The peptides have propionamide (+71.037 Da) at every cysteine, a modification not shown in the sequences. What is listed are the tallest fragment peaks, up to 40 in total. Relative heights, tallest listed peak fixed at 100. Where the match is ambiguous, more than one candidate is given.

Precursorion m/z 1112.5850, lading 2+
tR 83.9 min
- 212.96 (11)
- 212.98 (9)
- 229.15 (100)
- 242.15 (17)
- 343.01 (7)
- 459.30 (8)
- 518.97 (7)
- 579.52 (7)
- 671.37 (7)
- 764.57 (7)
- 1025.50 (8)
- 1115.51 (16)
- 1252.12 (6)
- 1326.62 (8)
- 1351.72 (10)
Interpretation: LQIAACSNQDPLQGTTGLIPL (60%)
Measured neutral mass: 2223.155 Da
Annotated peaks:
mz,ion
229.15,y2
242.15,b2
671.37,b6
1115.51,b10

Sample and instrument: Sample species: Bos taurus. Conditions of this sample: strain: German Holstein; material: kidney cortex and medulla; medium: total mixed ration, 15% crude protein. enzyme=trypsin. Instrument: Q Exactive HF.